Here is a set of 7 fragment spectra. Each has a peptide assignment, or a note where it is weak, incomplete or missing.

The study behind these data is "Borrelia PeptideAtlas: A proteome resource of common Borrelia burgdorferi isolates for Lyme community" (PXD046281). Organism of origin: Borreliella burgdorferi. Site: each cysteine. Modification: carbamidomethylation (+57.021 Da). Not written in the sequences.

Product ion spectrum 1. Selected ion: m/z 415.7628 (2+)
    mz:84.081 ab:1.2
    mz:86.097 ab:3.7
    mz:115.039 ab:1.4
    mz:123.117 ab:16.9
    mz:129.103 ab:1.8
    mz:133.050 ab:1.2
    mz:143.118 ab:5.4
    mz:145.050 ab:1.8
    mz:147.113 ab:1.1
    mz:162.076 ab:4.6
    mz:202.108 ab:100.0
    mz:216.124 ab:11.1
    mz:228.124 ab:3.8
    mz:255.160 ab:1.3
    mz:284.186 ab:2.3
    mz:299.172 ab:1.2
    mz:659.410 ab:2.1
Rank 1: unidentified

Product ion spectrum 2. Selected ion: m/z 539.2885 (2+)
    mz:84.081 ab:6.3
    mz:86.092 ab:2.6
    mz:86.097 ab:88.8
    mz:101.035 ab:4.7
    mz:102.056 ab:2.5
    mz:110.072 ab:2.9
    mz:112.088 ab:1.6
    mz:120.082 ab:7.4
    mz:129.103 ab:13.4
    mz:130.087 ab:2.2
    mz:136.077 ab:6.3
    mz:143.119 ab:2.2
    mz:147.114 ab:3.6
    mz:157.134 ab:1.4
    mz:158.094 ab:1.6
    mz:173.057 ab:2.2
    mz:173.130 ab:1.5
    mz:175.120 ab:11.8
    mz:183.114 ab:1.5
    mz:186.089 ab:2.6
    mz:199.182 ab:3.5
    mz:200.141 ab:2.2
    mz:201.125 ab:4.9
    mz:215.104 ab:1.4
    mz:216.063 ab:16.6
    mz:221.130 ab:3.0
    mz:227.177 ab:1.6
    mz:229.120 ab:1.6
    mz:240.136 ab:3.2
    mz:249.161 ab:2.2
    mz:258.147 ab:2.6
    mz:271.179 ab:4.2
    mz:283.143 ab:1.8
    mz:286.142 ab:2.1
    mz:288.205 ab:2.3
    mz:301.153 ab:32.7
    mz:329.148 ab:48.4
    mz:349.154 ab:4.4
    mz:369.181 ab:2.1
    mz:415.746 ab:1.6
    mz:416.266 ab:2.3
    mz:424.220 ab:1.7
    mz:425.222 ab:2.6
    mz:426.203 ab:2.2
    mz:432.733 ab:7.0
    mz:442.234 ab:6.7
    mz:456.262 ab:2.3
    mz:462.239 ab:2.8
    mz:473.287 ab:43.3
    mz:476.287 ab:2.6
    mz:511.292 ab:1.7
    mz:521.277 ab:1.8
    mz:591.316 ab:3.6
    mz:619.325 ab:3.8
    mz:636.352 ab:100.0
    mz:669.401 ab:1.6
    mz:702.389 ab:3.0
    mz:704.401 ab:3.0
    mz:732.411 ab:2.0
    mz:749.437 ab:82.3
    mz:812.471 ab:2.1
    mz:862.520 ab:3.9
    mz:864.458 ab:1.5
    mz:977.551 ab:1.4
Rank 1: (+42.01)-GDILYGQIR via the M+1 peak (strong, 90%)
PTMs: acetylation on the N-terminus
Bond coverage: 8 of 8
Assignments: Imm-L/I = 86.097, Imm-R-NH3 = 112.088, Imm-Y = 136.077, y1-NH3 = 158.094, y1 = 175.120, int GQ = 186.089, int IL-CO = 199.182, int DI-CO = 201.125, int IL = 227.177, int DI = 229.120, y2-NH3 = 271.179, y2 = 288.205, int YGQ = 349.154, y3 = 416.266, y4-NH3 = 456.262, int LYGQ = 462.239, y4 = 473.287, y5-NH3 = 619.325, y5 = 636.352, y6-NH3 = 732.411, y6 = 749.437, y7 = 862.520, y8 = 977.551

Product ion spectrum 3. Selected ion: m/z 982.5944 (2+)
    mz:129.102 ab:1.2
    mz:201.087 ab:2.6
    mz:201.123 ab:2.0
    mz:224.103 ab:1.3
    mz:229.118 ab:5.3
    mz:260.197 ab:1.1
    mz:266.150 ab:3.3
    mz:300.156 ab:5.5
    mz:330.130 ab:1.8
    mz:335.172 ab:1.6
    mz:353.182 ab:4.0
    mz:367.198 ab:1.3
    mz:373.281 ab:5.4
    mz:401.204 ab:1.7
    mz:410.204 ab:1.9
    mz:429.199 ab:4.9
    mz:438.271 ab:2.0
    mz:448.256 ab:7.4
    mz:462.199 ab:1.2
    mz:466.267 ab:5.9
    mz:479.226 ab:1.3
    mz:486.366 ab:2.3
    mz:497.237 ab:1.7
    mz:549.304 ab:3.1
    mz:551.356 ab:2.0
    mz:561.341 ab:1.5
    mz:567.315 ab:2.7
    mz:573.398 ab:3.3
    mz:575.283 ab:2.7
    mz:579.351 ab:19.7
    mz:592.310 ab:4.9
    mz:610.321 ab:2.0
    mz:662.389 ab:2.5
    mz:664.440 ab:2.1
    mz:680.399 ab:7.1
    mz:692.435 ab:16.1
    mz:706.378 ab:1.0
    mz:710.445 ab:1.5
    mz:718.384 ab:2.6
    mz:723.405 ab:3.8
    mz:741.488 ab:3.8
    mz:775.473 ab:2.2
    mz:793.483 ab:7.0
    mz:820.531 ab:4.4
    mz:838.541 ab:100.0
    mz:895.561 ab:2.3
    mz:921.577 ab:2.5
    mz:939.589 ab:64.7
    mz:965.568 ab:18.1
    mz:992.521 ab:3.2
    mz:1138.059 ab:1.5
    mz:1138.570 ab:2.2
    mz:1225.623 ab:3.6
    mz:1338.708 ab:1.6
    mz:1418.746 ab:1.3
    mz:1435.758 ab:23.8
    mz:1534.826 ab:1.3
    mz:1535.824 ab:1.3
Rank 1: unidentified

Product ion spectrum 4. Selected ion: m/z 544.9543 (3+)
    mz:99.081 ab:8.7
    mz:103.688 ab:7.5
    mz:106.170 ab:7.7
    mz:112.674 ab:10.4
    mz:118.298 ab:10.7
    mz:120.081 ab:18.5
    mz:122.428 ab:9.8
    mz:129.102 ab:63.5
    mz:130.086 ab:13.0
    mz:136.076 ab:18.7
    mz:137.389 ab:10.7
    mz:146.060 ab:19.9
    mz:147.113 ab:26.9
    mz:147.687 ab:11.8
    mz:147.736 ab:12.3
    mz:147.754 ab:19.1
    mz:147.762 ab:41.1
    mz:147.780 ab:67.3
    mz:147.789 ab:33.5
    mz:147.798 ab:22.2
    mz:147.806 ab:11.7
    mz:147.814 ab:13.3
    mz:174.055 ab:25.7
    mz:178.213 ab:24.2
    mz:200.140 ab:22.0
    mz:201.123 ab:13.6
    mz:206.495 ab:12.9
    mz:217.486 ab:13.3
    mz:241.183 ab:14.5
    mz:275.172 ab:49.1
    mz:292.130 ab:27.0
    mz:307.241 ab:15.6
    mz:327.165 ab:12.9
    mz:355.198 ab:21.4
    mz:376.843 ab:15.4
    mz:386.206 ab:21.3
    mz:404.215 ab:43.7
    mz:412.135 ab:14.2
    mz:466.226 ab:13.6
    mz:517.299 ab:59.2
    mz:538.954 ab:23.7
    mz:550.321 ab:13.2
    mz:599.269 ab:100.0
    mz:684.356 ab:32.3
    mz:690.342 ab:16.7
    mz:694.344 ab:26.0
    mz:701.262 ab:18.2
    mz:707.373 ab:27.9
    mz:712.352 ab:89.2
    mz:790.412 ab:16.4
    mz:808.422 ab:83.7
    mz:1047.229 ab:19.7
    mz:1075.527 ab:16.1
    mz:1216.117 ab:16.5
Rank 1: no confident match

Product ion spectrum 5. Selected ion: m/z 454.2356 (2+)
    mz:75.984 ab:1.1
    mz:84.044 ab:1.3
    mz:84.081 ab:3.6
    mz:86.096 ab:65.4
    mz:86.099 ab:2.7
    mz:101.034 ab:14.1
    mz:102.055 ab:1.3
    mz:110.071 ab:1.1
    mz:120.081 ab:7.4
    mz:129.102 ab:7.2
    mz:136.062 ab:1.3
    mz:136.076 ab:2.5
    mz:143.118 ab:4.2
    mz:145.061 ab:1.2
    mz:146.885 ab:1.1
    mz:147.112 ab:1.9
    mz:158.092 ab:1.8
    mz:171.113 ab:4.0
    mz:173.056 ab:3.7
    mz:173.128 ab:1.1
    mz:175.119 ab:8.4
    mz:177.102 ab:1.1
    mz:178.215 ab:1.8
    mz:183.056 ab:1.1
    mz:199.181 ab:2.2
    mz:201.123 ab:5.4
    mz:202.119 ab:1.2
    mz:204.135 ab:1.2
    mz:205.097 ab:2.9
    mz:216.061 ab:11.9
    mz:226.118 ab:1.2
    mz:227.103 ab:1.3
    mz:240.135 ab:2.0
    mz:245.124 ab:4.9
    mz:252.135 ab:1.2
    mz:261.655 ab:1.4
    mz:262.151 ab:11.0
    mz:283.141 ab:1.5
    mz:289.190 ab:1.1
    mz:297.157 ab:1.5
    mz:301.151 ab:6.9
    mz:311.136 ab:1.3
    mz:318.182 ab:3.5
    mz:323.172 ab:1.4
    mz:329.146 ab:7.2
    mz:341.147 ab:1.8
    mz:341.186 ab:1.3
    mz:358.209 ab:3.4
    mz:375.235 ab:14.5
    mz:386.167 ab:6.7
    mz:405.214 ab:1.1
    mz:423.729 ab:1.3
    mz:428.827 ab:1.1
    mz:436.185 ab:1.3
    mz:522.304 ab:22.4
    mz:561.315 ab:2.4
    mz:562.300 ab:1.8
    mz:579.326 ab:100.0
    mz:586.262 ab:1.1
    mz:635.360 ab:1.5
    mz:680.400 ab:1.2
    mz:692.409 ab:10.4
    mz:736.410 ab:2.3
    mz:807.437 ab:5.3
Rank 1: (+42.01)-GDLGFLSR via the M+1 peak (strong, 90%)
PTMs: acetylation on the N-terminus
Bond coverage: 7 of 7
Assignments: Imm-L/I = 86.096, Imm-F = 120.081, int LG-CO = 143.118, y1-NH3 = 158.092, int LG = 171.113, int LS-CO = 173.128, y1 = 175.119, int GF-CO = 177.102, int LS = 201.123, int GF = 205.097, y2-NH3 = 245.124, y4++ = 261.655, y2 = 262.151, int LGF = 318.182, y3-NH3 = 358.209, y3 = 375.235, int GFLS = 405.214, y4 = 522.304, y5-H2O = 561.315, y5-NH3 = 562.300, y5 = 579.326, y6 = 692.409, y7 = 807.437

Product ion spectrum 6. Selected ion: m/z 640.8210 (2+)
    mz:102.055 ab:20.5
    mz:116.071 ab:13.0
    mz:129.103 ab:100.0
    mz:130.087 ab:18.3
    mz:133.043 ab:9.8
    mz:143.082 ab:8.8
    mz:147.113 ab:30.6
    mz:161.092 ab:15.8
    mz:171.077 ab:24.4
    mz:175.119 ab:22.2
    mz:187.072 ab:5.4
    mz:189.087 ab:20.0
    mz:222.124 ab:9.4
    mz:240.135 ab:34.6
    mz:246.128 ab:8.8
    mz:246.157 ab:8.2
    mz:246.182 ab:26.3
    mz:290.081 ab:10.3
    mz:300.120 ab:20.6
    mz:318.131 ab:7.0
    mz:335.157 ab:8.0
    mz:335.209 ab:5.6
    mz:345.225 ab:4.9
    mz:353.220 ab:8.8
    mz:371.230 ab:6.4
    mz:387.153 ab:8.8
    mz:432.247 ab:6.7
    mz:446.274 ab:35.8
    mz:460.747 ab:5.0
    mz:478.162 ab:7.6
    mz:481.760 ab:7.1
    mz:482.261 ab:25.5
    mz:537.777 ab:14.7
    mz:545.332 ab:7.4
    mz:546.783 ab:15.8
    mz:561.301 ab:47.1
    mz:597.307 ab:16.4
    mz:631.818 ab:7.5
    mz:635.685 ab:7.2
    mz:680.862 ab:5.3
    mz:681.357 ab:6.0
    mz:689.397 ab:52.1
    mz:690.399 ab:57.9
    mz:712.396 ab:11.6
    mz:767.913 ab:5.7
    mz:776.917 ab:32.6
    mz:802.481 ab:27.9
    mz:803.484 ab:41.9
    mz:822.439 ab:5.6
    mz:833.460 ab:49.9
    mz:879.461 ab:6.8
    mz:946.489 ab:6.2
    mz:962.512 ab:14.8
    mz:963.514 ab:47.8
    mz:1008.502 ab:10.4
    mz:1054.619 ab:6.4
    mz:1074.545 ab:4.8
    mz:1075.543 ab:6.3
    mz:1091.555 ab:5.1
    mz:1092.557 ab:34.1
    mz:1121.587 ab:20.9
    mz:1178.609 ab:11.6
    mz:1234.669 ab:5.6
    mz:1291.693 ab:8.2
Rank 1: STECLKDTVAR via the M+1 peak (very strong, 99%)
PTMs: only the fixed ones
Bond coverage: 9 of 10
Assignments: Imm-E = 102.055, Imm-C(cam) = 133.043, a2 = 161.092, b2-H2O = 171.077, y1 = 175.119, b2 = 189.087, y2 = 246.157, b3-H2O = 300.120, b3 = 318.131, y3 = 345.225, y4 = 446.274, b4 = 478.162, y8++ = 481.760, y8++ iso1 = 482.261, y5 = 561.301, y6 = 689.397, y6 iso1 = 690.399, y7 = 802.481, y7 iso1 = 803.484, y8 = 962.512, y8 iso1 = 963.514, y9 = 1091.555, y9 iso1 = 1092.557

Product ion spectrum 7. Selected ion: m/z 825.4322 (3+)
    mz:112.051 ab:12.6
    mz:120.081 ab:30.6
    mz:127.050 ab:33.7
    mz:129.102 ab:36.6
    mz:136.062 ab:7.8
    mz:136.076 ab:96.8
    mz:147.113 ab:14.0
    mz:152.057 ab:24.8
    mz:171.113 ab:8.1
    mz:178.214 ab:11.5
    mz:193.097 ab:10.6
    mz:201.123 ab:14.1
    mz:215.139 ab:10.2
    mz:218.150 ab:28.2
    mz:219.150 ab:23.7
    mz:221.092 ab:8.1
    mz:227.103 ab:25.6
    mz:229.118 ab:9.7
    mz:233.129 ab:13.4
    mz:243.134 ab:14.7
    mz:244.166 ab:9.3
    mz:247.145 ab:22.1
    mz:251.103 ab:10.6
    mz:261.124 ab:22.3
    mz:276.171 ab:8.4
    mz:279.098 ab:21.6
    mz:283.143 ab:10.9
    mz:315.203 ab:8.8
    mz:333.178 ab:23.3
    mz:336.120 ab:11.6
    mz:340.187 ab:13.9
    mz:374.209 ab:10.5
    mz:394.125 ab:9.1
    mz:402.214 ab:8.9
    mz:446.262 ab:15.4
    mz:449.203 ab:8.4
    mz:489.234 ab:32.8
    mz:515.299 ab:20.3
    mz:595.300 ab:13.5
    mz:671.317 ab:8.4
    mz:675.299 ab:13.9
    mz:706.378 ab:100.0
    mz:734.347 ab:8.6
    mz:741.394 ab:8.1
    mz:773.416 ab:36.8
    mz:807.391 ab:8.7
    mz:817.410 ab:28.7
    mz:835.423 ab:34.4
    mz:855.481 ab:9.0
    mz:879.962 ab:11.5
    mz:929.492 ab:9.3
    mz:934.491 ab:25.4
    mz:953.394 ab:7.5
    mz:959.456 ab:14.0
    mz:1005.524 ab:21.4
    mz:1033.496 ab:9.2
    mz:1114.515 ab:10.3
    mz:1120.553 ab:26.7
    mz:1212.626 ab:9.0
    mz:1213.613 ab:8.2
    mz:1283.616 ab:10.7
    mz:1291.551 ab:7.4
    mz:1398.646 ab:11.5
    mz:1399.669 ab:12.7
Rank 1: none found